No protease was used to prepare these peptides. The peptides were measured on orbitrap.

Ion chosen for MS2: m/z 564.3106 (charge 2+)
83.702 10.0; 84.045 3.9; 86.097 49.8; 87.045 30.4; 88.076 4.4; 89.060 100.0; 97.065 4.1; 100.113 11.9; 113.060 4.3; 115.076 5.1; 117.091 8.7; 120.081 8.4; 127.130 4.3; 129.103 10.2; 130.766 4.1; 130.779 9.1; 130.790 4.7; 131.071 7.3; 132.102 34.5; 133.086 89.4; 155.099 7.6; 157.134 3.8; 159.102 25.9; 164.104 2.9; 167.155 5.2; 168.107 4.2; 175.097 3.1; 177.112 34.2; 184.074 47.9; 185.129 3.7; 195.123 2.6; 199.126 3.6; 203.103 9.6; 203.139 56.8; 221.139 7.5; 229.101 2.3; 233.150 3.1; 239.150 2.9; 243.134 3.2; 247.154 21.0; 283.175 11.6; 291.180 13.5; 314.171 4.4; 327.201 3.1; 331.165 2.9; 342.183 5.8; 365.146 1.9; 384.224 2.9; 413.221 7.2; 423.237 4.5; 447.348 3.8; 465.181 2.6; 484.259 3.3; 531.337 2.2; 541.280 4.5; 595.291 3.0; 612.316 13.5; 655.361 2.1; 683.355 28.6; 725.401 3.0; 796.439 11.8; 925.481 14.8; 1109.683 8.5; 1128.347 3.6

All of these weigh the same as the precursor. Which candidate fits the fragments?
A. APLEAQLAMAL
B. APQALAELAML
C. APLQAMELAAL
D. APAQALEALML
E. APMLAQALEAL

E = APMLAQALEAL.

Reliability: 99%
Fragment annotation:
m/z 84.045: Imm-E-18
m/z 86.097: Imm-L/I
m/z 132.102: y1
m/z 185.129: y2-18
m/z 203.139: y2
m/z 314.171: y3-18
m/z 342.183: int PML
m/z 384.224: int LAQA
m/z 413.221: b4
m/z 484.259: b5
m/z 541.280: int PMLAQ
m/z 595.291: b6-17
m/z 612.316: b6
m/z 655.361: a7
m/z 683.355: b7
m/z 796.439: b8
m/z 925.481: b9